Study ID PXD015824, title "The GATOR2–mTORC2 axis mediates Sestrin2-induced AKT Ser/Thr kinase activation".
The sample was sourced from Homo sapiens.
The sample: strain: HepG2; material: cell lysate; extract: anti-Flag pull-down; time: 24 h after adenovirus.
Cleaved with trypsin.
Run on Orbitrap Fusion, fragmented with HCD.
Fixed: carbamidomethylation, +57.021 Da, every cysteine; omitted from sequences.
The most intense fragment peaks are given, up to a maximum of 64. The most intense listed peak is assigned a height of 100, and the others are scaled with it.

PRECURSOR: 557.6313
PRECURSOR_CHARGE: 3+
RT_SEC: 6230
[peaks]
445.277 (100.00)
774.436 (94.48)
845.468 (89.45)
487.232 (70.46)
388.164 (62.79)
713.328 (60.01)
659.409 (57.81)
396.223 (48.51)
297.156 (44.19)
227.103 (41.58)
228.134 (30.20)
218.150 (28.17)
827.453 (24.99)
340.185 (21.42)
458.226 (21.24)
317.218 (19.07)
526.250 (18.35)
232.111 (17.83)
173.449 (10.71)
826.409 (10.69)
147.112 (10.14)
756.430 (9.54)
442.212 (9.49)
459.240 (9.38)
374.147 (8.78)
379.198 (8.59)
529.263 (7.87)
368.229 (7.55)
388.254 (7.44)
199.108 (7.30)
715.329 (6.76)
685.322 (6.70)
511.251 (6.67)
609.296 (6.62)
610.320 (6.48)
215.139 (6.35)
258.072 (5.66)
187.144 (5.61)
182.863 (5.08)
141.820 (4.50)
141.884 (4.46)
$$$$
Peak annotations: y1 147.112; y2 218.150; y3 317.218; y4 388.254; y5 445.277; y7 659.409; y8 774.436; y9 845.468; b2 228.134; b3 388.164; b4 487.232; b6 713.328; b7 826.409; y8-H2O 756.430; a4 459.240; internal-TL-CO 187.144; internal-PE-CO 199.108; internal-TL 215.139; internal-PE 227.103; internal-PEI 340.185; internal-NCV 374.147; internal-PEIAD 526.250
Best candidate: LNCVPEIADTLGAVAK - 99%
Error: +0.7 ppm
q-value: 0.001
From protein: Protein arginine N-methyltransferase 5 (PRMT5, O14744)
Location: 20-35
Taxon: Homo sapiens
Precursor neutral mass: 1669.872 Da
Order taken from the database: L1-N2, P5-E6, T10-L11